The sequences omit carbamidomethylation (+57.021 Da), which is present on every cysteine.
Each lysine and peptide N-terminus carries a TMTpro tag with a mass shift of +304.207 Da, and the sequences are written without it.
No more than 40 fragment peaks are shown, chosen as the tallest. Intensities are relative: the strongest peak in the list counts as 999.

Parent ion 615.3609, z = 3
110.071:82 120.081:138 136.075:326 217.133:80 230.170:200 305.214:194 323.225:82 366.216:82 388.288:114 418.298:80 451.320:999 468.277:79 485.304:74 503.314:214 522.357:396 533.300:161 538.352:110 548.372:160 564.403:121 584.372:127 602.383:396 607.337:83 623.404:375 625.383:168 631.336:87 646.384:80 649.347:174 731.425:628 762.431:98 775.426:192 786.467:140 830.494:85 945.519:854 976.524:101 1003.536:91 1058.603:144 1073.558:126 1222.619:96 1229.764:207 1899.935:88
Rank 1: PTVEVDLYTAK (99%)
Elemental formula: C72[13C]14H140N14[15N]4O25; Precursor mass error: +1.1 ppm; Matched intensity: 62%; Cleavages seen: 9 of 10; Termini: one end was not made by the enzyme
Fragment matches: 451.320 y1+, 945.519 b6+, 731.425 b4+, 602.383 b3+, 522.357 y2+, 623.404 y3+, 136.075 immonium Y, 503.314 b2+, 305.214 intact tag, 1058.603 b7+, 786.467 y4+, 584.372 b3-H2O+, 830.494 b5+, 485.304 b2-H2O+

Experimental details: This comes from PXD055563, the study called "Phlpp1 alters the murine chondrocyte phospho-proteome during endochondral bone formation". The material is from Mus musculus. Sample conditions: material: chondrocytes; extract: total protein (unenriched); fraction: 04. Cleavage enzyme: trypsin. Instrument: Orbitrap Fusion Lumos.